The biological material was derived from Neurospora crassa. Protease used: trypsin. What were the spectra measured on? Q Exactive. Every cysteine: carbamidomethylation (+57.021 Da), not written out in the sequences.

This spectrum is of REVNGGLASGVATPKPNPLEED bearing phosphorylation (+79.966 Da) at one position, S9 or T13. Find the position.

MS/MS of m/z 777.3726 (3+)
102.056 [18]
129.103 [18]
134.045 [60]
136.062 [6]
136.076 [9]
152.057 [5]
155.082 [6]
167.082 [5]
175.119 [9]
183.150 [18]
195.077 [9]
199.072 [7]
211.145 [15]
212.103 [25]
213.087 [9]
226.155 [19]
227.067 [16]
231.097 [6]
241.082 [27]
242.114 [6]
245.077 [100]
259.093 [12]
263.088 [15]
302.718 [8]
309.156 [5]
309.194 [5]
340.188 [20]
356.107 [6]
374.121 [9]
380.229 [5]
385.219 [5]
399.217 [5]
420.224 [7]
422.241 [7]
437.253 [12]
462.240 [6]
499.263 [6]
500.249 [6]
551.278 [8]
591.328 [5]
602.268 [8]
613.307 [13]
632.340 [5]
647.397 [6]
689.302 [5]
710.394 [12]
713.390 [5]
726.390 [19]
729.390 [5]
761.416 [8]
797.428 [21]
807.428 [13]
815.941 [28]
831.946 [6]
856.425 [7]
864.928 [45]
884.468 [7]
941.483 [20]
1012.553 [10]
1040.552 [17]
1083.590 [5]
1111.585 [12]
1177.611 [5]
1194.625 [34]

Modified at T13: REVNGGLASGVAT(ph)PKPNPLEED. T13 fits b10+ at 941.483, b11+ at 1040.552 and b12+ at 1111.585; the alternative, S9, fails to.

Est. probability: 99%
Fragment matches:
102.06,immonium E
134.05,y1+
183.15,internal PL-CO
211.15,internal PL
212.10,internal PN
226.16,internal PK
231.10,internal EE-CO
241.08,internal EE-H2O
245.08,y2-H2O+
259.09,internal EE
263.09,y2+
309.16,internal PNP
340.19,internal PLE
374.12,y3-H2O+
385.22,b3+
399.22,b8++
422.24,internal PNPL
437.25,internal PKPN
462.24,b10-H2O++
499.26,b4+
602.27,y5+
613.31,b6+
710.39,b15-H3PO4++
726.39,b7+
797.43,b8+
815.94,b17-H3PO4++
864.93,b17++
884.47,b9+
941.48,b10+
1012.55,a11+
1040.55,b11+
1083.59,a12+
1111.59,b12+
1194.63,b13-H3PO4+